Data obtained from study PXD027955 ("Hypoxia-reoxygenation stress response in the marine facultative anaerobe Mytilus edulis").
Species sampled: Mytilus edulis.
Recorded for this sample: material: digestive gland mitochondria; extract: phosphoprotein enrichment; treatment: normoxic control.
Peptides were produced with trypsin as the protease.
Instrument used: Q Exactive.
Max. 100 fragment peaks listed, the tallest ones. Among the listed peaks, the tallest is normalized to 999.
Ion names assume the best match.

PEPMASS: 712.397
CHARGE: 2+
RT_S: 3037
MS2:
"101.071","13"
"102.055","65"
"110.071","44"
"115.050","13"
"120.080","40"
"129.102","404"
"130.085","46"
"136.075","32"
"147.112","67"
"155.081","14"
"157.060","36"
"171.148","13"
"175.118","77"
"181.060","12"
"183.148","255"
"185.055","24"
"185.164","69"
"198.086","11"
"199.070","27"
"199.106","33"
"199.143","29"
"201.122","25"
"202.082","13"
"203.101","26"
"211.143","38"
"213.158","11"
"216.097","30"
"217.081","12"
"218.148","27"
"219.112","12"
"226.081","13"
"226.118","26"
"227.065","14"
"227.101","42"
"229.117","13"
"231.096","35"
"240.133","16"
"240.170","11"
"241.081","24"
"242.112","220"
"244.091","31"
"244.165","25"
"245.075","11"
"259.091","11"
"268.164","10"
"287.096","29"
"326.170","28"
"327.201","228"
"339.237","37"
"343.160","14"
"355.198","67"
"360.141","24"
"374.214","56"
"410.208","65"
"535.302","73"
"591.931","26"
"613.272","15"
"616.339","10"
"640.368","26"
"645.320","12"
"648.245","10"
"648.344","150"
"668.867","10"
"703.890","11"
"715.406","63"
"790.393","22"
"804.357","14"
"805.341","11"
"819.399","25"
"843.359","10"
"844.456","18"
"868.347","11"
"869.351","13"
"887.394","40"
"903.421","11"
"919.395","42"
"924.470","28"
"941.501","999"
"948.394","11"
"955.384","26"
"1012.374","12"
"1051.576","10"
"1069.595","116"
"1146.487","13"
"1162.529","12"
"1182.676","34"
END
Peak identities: 175.118 y1 +R; 374.214 y3 +AQ; 616.339 y5 +LE; 715.406 y6 +V; 844.456 y7 +E; 941.501 y8 +P; 1069.595 y9 +K; 535.302 y9 2+; 1182.676 y10 +I; 640.368 y11 2+ +P; 242.112 b3 +SGP; 355.198 b4 +I; 924.470 y8-NH3; 1051.576 y9-H2O; 327.201 a4; 703.890 prec-NH3 2+; 155.081 int GP; 183.148 int PI-CO; 185.164 int VL-CO; 199.106 int PE-CO; 201.122 int EV-CO; 211.143 int PI; 213.158 int VL; 227.101 int PE; 229.117 int EV; 268.164 int GPI; 326.170 int PEV; 339.237 int PIK; 101.071 Imm-Q; 102.055 Imm-E
Interpretation: SGPIKPEVLEAQR
How sure: almost certain
Mods: none | Formula: C62H106N18O20 | Calculated monoisotopic mass: 1422.7831 Da | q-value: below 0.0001 | From protein: CANX (MEDL_52461, A0A8S3U3S3) | Protein's organism: Mytilus edulis | Precursor neutral mass: 1422.779 Da